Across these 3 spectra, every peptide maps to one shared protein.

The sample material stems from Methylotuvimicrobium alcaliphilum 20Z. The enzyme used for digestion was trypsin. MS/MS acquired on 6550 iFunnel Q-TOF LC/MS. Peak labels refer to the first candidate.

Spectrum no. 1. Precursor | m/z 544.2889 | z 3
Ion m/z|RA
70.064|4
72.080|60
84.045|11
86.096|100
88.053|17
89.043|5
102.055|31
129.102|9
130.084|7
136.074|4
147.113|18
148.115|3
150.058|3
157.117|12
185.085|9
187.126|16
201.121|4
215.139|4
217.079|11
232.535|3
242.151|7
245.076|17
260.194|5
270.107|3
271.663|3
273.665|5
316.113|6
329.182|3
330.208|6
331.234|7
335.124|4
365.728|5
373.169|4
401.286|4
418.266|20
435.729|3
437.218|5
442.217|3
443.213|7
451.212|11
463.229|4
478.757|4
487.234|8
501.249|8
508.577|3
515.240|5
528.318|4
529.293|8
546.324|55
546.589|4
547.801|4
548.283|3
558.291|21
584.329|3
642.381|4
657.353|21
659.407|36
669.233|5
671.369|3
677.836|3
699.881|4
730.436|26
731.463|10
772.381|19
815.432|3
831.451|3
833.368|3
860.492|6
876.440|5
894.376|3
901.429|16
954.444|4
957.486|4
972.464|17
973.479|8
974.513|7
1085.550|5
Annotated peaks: 147.113 y(1) | 260.194 y(2) | 331.234 y(3) | 418.266 y(4) | 546.324 y(5) | 273.665 y(5)^2 | 659.407 y(6) | 330.208 y(6)^2 | 730.436 y(7) | 365.728 y(7)^2 | 974.513 y(9) | 558.291 b(6) | 657.353 b(7) | 329.182 b(7)^2 | 772.381 b(8) | 901.429 b(9) | 451.212 b(9)^2 | 972.464 b(10) | 1085.550 b(11) | 129.102 y(1)-H2O | 130.084 y(1)-NH3 | 201.121 y(4)-NH3^2 | 528.318 y(5)-H2O | 529.293 y(5)-NH3 | 642.381 y(6)-NH3 | 957.486 y(9)-NH3 | 478.757 y(9)-H2O^2 | 442.217 b(9)-H2O^2 | 954.444 b(10)-H2O | 677.836 b(14)-NH3^2 | 242.151 LQ internal | 245.076 DE internal | 316.113 DEA internal | 373.169 GSLD internal | 72.080 Imm-V | 84.045 Imm-E-H2O | 86.096 Imm-L/I | 102.055 Imm-E | 148.115 y(1) 13C
Proposed peptide: KGSLDGVDEALQSALK
Match probability: 99%

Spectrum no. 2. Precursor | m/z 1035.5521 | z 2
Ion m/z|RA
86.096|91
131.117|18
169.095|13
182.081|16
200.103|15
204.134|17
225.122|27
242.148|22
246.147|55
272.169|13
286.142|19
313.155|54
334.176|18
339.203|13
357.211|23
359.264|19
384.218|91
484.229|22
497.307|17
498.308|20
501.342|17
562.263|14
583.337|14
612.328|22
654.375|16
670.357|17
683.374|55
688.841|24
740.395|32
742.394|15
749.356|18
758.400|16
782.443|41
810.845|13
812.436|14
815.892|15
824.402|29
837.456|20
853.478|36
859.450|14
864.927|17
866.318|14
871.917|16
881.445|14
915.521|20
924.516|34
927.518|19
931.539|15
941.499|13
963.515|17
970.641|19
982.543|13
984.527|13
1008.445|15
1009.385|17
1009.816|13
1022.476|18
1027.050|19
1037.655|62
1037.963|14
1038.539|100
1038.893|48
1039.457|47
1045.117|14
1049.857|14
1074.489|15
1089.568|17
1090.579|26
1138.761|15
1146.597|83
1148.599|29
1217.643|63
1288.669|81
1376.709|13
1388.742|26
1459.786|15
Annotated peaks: 359.264 y(3) | 501.342 y(5) | 915.521 y(9) | 1089.568 y(11) | 1146.597 y(12) | 1217.643 y(13) | 1288.669 y(14) | 242.148 b(2) | 384.218 b(4) | 497.307 b(5) | 612.328 b(6) | 683.374 b(7) | 782.443 b(8) | 853.478 b(9) | 924.516 b(10) | 984.527 y(10)-H2O | 225.122 b(2)-NH3 | 963.515 b(11)-H2O | 1027.050 prec-NH3^2 | 200.103 AAG internal | 286.142 DAV internal | 86.096 Imm-L/I
Proposed peptide: IQAAIDAVAAGSSADEVAALVK
Match probability: 99%

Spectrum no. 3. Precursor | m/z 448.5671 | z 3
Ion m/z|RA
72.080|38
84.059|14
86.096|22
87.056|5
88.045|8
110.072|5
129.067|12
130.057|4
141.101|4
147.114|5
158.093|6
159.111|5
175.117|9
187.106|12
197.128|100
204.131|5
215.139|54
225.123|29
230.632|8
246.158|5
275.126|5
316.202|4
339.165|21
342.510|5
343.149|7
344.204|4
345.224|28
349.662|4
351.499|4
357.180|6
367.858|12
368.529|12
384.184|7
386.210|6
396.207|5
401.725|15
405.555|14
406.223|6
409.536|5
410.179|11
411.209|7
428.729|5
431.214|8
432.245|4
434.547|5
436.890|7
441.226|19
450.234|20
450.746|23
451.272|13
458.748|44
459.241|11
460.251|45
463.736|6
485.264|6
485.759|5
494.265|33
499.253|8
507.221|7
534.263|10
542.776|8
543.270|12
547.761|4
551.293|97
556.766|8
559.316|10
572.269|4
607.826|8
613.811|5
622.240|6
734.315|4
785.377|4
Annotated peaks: 175.117 y(1) | 246.158 y(2) | 345.224 y(3) | 460.251 y(4) | 230.632 y(4)^2 | 559.316 y(5) | 401.725 y(7)^2 | 458.748 y(8)^2 | 494.265 y(9)^2 | 551.293 y(10)^2 | 367.858 y(10)^3 | 607.826 y(11)^2 | 405.555 y(11)^3 | 357.180 b(3) | 785.377 b(7) | 158.093 y(1)-NH3 | 450.234 y(8)-NH3^2 | 485.264 y(9)-H2O^2 | 485.759 y(9)-NH3^2 | 542.776 y(10)-NH3^2 | 225.123 b(2)-H2O | 339.165 b(3)-H2O | 384.184 b(7)-H2O^2 | 215.139 a(2) | 72.080 Imm-V | 86.096 Imm-L/I | 87.056 Imm-N
Proposed peptide: EINANDKVDVAR
Match probability: 99%

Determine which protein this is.
Uncharacterized protein (MEALZ_4035, G4T1E2).

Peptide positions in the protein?
IQAAIDAVAAGSSADEVAALVK (48-69), EINANDKVDVAR (77-88), KGSLDGVDEALQSALK (104-119).

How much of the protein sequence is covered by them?
Covered: 50 of 128 residues = 39%.